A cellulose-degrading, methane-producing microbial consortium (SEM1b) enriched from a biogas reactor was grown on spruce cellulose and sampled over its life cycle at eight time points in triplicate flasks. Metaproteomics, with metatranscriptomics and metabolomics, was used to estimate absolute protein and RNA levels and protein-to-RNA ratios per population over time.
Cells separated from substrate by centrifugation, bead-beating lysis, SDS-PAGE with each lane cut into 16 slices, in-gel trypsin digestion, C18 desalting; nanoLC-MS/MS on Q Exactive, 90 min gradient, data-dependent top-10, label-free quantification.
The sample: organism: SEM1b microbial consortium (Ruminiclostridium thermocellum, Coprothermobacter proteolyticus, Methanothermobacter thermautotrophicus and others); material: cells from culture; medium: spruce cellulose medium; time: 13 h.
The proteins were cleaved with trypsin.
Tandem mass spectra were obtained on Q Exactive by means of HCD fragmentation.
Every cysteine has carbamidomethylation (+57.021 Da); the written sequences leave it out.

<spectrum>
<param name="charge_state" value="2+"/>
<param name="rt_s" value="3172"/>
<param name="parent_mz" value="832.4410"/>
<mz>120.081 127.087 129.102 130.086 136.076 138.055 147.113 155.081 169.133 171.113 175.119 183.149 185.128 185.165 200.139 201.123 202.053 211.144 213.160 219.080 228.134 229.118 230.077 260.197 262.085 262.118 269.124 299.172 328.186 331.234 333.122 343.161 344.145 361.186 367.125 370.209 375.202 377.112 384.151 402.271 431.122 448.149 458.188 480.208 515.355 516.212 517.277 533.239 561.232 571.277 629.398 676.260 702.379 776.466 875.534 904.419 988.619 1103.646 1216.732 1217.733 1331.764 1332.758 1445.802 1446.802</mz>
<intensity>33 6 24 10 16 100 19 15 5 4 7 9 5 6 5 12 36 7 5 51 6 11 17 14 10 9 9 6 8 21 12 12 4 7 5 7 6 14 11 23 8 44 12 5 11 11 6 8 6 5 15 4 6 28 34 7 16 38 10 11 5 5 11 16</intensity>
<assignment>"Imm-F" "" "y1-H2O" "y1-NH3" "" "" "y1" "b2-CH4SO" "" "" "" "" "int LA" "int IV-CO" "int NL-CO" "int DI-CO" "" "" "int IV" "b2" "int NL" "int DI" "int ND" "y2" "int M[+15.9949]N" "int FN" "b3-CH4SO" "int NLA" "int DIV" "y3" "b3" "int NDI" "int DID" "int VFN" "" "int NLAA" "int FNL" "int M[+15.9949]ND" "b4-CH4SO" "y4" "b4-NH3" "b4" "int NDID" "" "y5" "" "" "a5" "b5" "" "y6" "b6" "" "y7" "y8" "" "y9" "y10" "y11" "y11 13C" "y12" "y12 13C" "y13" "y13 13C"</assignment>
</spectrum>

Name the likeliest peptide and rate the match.
AM[+15.9949]NDIDIVFNLAALK (confidence 99%)

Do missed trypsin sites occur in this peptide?
No.

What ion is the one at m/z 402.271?
The ion y4 accounts for m/z 402.271: the last 4 residues (AALK), charge 1+.

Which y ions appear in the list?
y1, y2, y3, y4, y5, y6, y7, y8, y9, y10, y11, y12 and y13.

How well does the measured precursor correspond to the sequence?
The theoretical m/z is 832.4398, which gives an error of +1.4 ppm.